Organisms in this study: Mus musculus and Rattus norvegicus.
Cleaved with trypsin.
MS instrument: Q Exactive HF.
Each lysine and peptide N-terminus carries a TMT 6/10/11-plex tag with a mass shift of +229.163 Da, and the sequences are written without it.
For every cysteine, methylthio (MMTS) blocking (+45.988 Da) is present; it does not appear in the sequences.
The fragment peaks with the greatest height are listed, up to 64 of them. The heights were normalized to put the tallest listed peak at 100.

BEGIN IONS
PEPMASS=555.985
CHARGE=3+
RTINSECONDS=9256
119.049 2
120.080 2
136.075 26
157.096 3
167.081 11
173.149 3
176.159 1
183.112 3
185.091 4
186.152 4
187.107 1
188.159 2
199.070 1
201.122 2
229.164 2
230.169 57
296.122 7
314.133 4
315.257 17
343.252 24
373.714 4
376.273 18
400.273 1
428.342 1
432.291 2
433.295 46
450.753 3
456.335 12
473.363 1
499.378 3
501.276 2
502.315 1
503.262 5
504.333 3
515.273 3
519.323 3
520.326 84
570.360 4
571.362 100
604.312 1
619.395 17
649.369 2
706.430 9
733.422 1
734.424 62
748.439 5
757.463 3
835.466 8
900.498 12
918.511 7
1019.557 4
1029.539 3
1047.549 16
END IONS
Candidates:
* ILDYPSEVSGK - near certain
Modified residues: only the fixed ones
Formula: C70[13C]8H126N14[15N]2O23
Theoretical neutral mass: 1664.9391 Da
Share of listed intensity explained: 90%
Bond coverage: 10 of 10
Precursor neutral mass: 1664.933 Da
Stretches of unproven order: none
Fragment annotation:
ion	m/z
immonium Y	136.075
PS-28 internal	157.096
PS-18 internal	167.081
PS internal	185.091
VS internal	187.107
cleaved tag	230.169
PSE-18 internal	296.122
PSE internal	314.133
a(1)	315.257
b(1)	343.252
y(1)	376.273
a(2)	428.342
y(2)	433.295
b(2)	456.335
y(3)-18	502.315
y(3)	520.326
b(3)	571.362
y(4)	619.395
a(4)	706.430
b(4)	734.424
y(5)	748.439
y(6)	835.466
b(6)-18	900.498
b(6)	918.511
a(7)	1019.557
b(7)-18	1029.539
b(7)	1047.549